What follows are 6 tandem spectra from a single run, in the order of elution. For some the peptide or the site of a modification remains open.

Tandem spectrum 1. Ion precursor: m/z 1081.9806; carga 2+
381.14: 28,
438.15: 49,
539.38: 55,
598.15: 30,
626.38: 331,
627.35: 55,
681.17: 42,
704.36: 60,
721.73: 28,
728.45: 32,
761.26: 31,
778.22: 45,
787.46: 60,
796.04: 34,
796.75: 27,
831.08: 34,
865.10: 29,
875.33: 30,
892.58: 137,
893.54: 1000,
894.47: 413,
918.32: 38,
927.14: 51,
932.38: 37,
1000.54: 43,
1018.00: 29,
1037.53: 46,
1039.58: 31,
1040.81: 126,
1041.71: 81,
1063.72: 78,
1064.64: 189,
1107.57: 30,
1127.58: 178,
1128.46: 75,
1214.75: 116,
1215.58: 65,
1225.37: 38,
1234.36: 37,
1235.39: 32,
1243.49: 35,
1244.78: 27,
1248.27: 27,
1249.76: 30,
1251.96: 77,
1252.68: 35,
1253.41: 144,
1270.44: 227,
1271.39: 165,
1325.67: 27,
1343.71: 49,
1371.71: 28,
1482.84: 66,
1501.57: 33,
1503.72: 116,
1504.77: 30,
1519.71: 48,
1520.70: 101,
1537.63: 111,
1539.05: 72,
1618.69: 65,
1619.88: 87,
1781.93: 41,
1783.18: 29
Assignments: y3 +PMK(+6.02) (381.14) | y5 +TG (539.38) | y6 +S (626.38) | y9 +PGI (893.54) | y11 +SF (1127.58) | y12 +S (1214.75) | y13 +E (1343.71) | y14 +C(+57.02) (1503.72) | y15 +D (1618.69) | y16 +Y (1781.93) | y17^2+ +A (927.14) | y18^2+ +F (1000.54) | b10 (1270.44) | b13 +PGI (1537.63) | y13-H2O (1325.67) | b7-NH3 (932.38) | b13-H2O (1519.71) | y6 13C (627.35) | y9 13C (894.47) | y11 13C (1128.46) | y12 13C (1215.58) | b10 13C (1271.39) | y14 13C (1504.77)
First choice: YFAYDC(+57.02)ESSFPGISTGPMK(+6.02) (0.99)
Chemical formula: C91[13C]6H137N21O31S2; Calculated monoisotopic mass: 2161.9432 Da; Explained intensity: 60%

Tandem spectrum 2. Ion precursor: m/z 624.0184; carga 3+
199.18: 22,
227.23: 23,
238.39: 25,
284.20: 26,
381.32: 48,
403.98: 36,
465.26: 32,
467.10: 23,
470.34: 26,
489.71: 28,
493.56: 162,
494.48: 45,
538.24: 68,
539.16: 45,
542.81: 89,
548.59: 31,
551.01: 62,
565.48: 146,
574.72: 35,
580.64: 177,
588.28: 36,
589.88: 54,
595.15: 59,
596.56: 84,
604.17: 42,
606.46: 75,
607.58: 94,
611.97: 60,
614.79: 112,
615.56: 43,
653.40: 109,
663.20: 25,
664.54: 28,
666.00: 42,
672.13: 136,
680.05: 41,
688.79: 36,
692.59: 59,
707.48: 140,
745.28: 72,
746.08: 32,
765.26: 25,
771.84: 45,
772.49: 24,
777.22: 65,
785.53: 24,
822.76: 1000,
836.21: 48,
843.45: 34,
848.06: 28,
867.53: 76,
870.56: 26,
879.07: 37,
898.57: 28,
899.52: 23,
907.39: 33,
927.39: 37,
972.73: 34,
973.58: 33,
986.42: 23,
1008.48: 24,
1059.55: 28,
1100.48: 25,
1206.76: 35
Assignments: y3 +AER(+6.02) (381.32) | y5 +AL (565.48) | y6 +V (664.54) | y9^2+ +AHL (493.56) | y10^2+ +D (551.01) | y11^2+ +I (607.58) | y12^2+ +E (672.13) | y13^2+ +A (707.48) | y15^2+ +TE (822.76) | y16^2+ +L (879.07) | b2 +IL (227.23) | b11 (1206.76) | b11^2+ (604.17) | b12^2+ +V (653.40) | y16-H2O^3+ (580.64) | a2 (199.18)
First choice: ILTEAEIDAHLVALAER(+6.02) (0.99)
Chemical formula: C76[13C]6H138N22O27; Calculated monoisotopic mass: 1869.0303 Da; Explained intensity: 53%

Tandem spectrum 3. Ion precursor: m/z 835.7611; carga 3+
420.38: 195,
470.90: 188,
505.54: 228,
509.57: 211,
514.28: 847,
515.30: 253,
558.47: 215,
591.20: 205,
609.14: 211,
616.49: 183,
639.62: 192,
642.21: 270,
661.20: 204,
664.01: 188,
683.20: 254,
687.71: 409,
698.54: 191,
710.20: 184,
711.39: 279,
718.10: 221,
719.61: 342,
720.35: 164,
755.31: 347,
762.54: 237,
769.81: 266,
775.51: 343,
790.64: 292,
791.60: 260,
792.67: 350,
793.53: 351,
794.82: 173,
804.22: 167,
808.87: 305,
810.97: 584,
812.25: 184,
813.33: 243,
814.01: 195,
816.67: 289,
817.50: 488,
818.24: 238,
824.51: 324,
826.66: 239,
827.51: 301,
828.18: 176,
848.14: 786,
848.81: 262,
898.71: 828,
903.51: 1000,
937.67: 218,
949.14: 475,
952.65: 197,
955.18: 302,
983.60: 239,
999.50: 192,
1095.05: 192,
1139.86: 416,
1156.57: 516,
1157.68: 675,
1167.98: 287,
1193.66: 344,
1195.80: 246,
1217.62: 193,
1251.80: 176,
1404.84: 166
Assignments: y4 (514.28) | y6 +GA (642.21) | y8 +EG (828.18) | y11 +TQV (1156.57) | y16^2+ (848.14) | y17^2+ +T (898.71) | y18^2+ +T (949.14) | b5 (609.14) | b6 +T (710.20) | b5-H2O (591.20) | b22-H2O^2+ (1167.98) | y4 13C (515.30)
First choice: GYC(+57.02)EVTTPTLVQTQVEGGATLFK(+6.02) (0.60)

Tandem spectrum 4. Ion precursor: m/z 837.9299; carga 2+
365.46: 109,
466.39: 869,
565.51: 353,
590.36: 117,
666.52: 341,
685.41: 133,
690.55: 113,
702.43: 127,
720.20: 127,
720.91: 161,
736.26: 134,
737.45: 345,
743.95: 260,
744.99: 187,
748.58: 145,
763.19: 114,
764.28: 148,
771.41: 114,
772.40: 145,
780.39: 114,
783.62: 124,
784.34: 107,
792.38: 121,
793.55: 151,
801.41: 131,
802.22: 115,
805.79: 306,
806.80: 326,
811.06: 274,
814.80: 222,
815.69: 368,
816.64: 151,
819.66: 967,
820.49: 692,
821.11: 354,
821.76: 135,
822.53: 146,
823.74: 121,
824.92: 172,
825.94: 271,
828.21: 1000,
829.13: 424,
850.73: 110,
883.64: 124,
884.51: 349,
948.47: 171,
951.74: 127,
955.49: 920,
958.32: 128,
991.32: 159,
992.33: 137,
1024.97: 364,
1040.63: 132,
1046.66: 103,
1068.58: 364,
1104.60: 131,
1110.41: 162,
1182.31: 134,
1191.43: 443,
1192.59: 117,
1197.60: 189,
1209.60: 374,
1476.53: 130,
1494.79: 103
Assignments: y3 +ALR(+6.02) (365.46) | y4 +T (466.39) | y5 +V (565.51) | y6 +T (666.52) | y7 +A (737.45) | y8 +M(+15.99) (884.51) | y9 +A (955.49) | y10 +I (1068.58) | y11 +E (1197.60) | y13^2+ +NE (720.91) | b6 (720.20) | b10 (1110.41) | b11 +V (1209.60) | b14 +TAL (1494.79) | b6-H2O (702.43) | b9-H2O (991.32) | b5-NH3 or y11-H2O^2+ (590.36)
First choice: FSNEEIAM(+15.99)ATVTALR(+6.02) (0.99)
Chemical formula: C65[13C]6H117N19O25S; Calculated monoisotopic mass: 1673.8390 Da; Explained intensity: 33%

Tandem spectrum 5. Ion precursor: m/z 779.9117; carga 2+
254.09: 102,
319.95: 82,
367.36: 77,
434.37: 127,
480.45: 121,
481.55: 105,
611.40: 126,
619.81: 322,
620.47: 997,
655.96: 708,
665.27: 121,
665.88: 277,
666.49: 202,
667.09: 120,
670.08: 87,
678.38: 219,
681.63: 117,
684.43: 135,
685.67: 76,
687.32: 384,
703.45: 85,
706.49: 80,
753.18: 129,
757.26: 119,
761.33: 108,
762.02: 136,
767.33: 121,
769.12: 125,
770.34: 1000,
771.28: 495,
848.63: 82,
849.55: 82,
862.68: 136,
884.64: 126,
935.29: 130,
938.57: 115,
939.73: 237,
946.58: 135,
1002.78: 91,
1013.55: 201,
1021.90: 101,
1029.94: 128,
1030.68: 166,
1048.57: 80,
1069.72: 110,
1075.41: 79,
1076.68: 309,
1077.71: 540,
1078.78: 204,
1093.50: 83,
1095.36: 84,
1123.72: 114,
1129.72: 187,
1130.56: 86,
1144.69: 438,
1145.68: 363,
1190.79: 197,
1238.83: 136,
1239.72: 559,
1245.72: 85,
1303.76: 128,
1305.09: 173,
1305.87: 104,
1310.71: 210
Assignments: y2 +TK(+6.02) (254.09) | y3 +L (367.36) | y6 +AM(+15.99)V (684.43) | y8 +IS (884.64) | y9 +E (1013.55) | y11 +PE (1239.72) | y11^2+ (620.47) | y12 +A (1310.71) | y12^2+ (655.96) | b3 +TFA (319.95) | b9 (946.58) | b10 +M(+15.99) (1093.50) | y6-H2O (666.49) | b10-H2O (1075.41)
First choice: TFAPEEISAM(+15.99)VLTK(+6.02) (0.99)
Chemical formula: C63[13C]6H113N15O23S; Calculated monoisotopic mass: 1557.8056 Da; Explained intensity: 29%

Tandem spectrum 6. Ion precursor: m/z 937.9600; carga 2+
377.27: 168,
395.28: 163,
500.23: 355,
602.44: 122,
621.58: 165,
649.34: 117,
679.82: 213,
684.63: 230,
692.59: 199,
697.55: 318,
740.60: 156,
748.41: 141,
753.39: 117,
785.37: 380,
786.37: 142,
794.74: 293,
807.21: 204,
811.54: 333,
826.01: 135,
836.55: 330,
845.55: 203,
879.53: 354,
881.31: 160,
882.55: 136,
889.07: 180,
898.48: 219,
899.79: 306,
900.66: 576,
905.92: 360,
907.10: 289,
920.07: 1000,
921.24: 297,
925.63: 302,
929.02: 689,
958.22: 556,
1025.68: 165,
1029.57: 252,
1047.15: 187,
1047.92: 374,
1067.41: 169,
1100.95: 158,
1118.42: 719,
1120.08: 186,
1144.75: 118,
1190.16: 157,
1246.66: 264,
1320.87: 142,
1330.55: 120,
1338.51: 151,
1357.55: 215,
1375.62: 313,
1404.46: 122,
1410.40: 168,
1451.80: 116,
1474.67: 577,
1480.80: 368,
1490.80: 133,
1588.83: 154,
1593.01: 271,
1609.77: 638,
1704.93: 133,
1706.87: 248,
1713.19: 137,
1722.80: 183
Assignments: y3 +EIK(+6.02) (395.28) | y8 (900.66) | y10 +AF (1118.42) | y11 +Q (1246.66) | y12 +E (1375.62) | y13 +V (1474.67) | y14 +N (1588.83) | y15^2+ +T (845.55) | y16^2+ +A (881.31) | b5 (500.23) | b12 (1338.51) | b14 +AA (1480.80) | b15 +E (1609.77) | b16 +I (1722.80) | y3-H2O (377.27) | y9-H2O (1029.57) | b16-H2O (1704.93) | prec-H2O^2+ (929.02)
First choice: NATNVEQAFMTMAAEIK(+6.02) (0.99)
Chemical formula: C73[13C]6H129N21O27S2; Calculated monoisotopic mass: 1873.9009 Da; Explained intensity: 36%

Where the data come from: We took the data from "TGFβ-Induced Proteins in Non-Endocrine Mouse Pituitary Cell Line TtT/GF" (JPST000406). Source species: Mus musculus. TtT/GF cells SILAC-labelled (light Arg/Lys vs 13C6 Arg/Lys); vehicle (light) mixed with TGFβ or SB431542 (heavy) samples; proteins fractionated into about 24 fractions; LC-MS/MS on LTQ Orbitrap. Experimental condition: strain: TtT/GF; material: cultured cells; silac mix: vehicle (light) and TGFβ (heavy); fraction: fraction 4. Digestion protease: trypsin. The mass spectrometer used for acquisition was LTQ Orbitrap. MS2 resolution: low (0.5 m/z tolerance).